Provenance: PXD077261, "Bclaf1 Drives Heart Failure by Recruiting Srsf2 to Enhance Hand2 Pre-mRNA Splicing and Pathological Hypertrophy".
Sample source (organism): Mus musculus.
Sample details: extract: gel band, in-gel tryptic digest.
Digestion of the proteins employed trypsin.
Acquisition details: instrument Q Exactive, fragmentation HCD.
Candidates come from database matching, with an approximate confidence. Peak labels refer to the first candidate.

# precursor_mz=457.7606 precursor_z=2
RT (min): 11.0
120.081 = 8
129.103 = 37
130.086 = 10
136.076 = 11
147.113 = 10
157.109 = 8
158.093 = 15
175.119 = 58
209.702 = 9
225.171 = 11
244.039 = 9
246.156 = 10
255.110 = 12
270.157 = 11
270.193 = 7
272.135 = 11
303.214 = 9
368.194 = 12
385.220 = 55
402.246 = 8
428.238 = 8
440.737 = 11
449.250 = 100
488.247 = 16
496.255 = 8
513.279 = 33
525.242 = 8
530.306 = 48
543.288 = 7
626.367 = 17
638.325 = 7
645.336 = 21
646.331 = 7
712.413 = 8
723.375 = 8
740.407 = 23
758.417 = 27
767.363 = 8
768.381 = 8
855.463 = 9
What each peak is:
449.250: parent-NH3²⁺
175.119: y1
385.220: b3
530.306: y4
513.279: b4
758.417: y6
740.407: b6
645.336: y5
626.367: b5
158.093: y1-NH3
368.194: b3-NH3
272.135: y2-NH3
496.255: b4-NH3
157.109: y1-H2O
402.246: y3
712.413: a6
723.375: b6-NH3
270.193: b2
Call: RIDQLNR, probability 0.90
Formula: C37H67N15O12
Calculated mass: 913.5094 Da
Precursor error: -3.0 ppm
Matched intensity: 66%
Bond coverage: 6 of 6
Precursor neutral mass: 913.507 Da
Stretches of unproven order: none